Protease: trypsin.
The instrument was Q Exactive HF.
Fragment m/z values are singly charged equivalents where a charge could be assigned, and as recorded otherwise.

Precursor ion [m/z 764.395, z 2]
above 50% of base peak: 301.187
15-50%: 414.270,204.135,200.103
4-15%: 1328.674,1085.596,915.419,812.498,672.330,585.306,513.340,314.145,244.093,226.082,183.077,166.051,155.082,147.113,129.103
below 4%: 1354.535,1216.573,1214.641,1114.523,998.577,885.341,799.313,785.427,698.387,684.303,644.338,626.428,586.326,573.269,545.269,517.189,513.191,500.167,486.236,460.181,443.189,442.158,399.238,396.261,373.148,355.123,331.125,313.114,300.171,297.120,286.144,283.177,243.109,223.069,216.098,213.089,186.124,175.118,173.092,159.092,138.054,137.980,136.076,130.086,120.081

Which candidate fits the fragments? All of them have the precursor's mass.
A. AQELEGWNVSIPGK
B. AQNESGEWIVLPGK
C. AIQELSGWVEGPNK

Choice B, AQNESGEWIVLPGK.

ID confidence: confident, 99%
Explained peaks:
129.103: y1-H2O
130.086: y1-NH3
147.113: y1
155.082: int. PG
159.092: Imm-W
183.077: b2-NH3
186.124: y2-H2O
200.103: b2
204.135: y2
216.098: int. NE-CO
226.082: int. NE-H2O
243.109: int. QN
244.093: int. NE
283.177: y3-H2O
297.120: b3-NH3
300.171: int. WI
301.187: y3
313.114: int. NES-H2O
314.145: b3
331.125: int. NES
396.261: y4-H2O
399.238: int. WIV
414.270: y4
443.189: b4
460.181: int. SGEW
486.236: int. GEWI
513.191: b5-NH3
513.340: y5
626.428: y6
812.498: y7
885.341: b8-NH3
998.577: y9
1085.596: y10
1114.523: b10
1214.641: y11
1328.674: y12